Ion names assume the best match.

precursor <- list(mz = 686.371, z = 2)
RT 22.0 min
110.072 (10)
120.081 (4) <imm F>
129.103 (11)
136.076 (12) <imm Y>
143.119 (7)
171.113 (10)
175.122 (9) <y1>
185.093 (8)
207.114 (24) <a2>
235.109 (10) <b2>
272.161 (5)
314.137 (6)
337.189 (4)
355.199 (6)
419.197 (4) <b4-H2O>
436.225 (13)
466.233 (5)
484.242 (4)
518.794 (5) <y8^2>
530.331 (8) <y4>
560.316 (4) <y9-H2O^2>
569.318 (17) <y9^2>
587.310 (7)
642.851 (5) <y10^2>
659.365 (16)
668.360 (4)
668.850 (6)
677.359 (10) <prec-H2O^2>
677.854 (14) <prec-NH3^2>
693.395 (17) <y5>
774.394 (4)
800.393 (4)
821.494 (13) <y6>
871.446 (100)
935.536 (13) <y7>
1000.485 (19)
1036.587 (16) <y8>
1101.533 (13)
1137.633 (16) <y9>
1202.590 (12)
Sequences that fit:
1) SFTTNKYLLER, probability 99%
Modified residues: none
Chemical formula: C62H98N16O19
Theoretical neutral mass: 1370.7194 Da
Bonds covered: 8 of 10
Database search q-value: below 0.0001
From protein: Adenylylsulfate reductase subunit A (SAMN02745219_03058, A0A1M6L506)
Location: 522-532
Measured neutral mass: 1370.727 Da
Residues the ladder does not order: L8-E10

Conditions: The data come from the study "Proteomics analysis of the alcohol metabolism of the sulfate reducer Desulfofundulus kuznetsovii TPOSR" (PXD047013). Organism of origin: Desulfofundulus sp. TPOSR. Digestion: trypsin. The spectra come from Orbitrap Exploris 480, and fragmentation was by HCD.